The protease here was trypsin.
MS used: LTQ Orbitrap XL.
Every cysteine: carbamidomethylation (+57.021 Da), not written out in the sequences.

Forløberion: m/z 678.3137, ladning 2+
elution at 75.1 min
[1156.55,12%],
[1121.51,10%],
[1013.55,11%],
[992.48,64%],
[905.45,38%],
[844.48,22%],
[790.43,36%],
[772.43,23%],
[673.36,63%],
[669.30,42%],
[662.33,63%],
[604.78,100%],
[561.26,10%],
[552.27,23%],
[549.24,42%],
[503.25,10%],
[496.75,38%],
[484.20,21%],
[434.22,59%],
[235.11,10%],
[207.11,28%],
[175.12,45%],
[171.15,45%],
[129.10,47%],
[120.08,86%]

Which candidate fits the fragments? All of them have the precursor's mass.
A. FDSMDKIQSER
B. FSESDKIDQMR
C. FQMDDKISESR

Answer: B
Matched b and y ions per candidate: 2 for A, 12 for B and 2 for C.

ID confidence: firm
Ions assigned: y10^2 = 604.78, imm. F = 120.08, y8 = 992.48, y5 = 662.33, y3 = 434.22, y1 = 175.12, parent-18^2 = 669.30, y4 = 549.24, y8^2 = 496.75, y7 = 905.45, y6 = 790.43, a2 = 207.11, y9-18^2 = 552.27, b2 = 235.11, y9 = 1121.51, y9^2 = 561.26